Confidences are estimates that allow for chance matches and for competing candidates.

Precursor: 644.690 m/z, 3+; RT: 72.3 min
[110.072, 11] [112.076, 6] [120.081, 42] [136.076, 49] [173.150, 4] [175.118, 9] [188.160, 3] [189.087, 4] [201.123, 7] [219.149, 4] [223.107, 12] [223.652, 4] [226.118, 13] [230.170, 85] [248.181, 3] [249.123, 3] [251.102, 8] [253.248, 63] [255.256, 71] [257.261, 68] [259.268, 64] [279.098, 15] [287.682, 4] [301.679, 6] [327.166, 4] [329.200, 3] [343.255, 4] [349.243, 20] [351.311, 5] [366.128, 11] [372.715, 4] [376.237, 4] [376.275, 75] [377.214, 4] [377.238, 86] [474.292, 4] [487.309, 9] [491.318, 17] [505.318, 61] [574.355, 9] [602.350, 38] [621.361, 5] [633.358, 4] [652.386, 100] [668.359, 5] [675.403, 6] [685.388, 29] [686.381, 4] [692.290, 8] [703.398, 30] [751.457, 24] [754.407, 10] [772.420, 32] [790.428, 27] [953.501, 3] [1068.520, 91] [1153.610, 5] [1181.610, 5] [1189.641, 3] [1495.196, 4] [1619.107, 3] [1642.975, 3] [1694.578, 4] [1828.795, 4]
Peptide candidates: {"[TMT6plex]-FPQTSYDLVFEK[TMT6plex]": "99%"}
Modified residues: a TMT 6/10/11-plex tag on the N-terminus and a TMT 6/10/11-plex tag on K12
Chemical formula: C86[13C]8H140N16[15N]2O25
Bond coverage: 11 of 11
Neutral mass: 1931.048 Da
Order not shown by the fragments: none
Peak labels: [(652.386, "y3"), (1068.520, "b7"), (377.238, "b1"), (230.170, "tag ion"), (376.275, "y1"), (505.318, "y2"), (136.076, "Imm-Y"), (120.081, "Imm-F"), (602.350, "b3"), (772.420, "b5-H2O"), (703.398, "b4"), (685.388, "b4-H2O"), (790.428, "b5"), (751.457, "y4"), (349.243, "a1"), (279.098, "int YD"), (226.118, "int PQ"), (223.107, "int SY-CO"), (366.128, "int SYD"), (574.355, "a3"), (487.309, "y2-H2O"), (692.290, "int PQTSYD"), (251.102, "int SY"), (675.403, "a4"), (1153.610, "a8"), (1181.610, "b8"), (327.166, "int PQT"), (189.087, "int TS"), (474.292, "b2"), (953.501, "b6")]

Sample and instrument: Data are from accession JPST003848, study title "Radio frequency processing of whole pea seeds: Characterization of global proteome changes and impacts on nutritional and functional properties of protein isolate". The sample under study is from Lathyrus oleraceus subsp. oleraceus. Conditions of this sample: material: seed protein isolate. Digestion was done with trypsin. Acquisition instrument: Q Exactive.